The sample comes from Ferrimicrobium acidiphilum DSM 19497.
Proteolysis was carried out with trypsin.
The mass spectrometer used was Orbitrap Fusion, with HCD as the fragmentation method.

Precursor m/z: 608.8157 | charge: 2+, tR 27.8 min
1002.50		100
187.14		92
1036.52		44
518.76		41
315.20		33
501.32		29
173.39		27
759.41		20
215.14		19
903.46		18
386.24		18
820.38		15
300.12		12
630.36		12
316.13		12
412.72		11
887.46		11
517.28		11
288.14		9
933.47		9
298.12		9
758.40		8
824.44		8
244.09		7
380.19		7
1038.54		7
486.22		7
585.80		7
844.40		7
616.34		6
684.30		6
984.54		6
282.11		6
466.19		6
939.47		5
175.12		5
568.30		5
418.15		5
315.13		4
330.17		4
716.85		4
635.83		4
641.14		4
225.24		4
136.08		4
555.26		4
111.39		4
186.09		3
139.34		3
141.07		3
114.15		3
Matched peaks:
315.20  y3
386.24  y4
517.28  y5
630.36  y6
759.41  y7
887.46  y8
1002.50  y9
215.14  b2
330.17  b3
187.14  a2
244.09  internal DQ
486.22  internal IDQE
Peptide: TIDQELMAPAK
Match probability: 0.99
Modifications: none | Mass error: -0.1 ppm | Intensity explained: 47% | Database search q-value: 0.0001 | Protein match: Type I restriction enzyme endonuclease subunit (hsdR, A0A0D8FU28) | Taxon: Ferrimicrobium acidiphilum | Neutral mass: 1215.617 Da | Order not fixed by the main ion series: T1-I2, P9-K11